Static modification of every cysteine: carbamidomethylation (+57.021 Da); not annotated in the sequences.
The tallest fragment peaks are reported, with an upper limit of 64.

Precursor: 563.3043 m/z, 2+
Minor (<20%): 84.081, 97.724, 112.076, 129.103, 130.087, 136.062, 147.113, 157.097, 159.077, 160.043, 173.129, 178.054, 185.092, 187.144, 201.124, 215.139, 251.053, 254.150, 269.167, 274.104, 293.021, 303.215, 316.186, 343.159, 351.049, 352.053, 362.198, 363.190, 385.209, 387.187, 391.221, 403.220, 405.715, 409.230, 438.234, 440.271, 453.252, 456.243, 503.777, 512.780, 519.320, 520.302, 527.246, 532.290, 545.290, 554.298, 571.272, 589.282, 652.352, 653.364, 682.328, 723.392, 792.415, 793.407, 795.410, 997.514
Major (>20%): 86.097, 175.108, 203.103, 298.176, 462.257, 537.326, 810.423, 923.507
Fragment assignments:
ion	m/z
imm. K-NH3	84.081
imm. L/I	86.097
y_1-H2O	129.103
y_1-NH3	130.087
y_1	147.113
internal SA	159.077
internal LS-CO	173.129
a_2	175.108
b_2-H2O	185.092
internal TL-CO	187.144
internal LS	201.124
b_2	203.103
internal TL	215.139
internal SAD	274.104
b_3-H2O	298.176
y_2	303.215
b_3	316.186
y_6²⁺	362.198
b_4-H2O	385.209
internal LSAD	387.187
internal PHR	391.221
b_4	403.220
y_7²⁺	405.715
y_3	440.271
y_8-H2O²⁺	453.252
b_5-H2O	456.243
y_8²⁺	462.257
y_9-H2O²⁺	503.777
y_9²⁺	512.780
y_4-NH3	520.302
y_4	537.326
p-H2O²⁺	554.298
b_6-H2O	571.272
b_6	589.282
y_5	652.352
y_6	723.392
y_7-H2O	792.415
y_7	810.423
y_8	923.507
Assignment: TTLSADPHRK - 99%
Elemental formula: C47H80N16O16; Share of listed intensity explained: 85%; Bonds covered: 9 of 9; Precursor neutral mass: 1124.594 Da; Residues the ladder does not order: none

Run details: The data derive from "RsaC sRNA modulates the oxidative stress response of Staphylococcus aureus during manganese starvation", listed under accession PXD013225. The sample was taken from Staphylococcus aureus. Enzyme used for proteolysis: trypsin.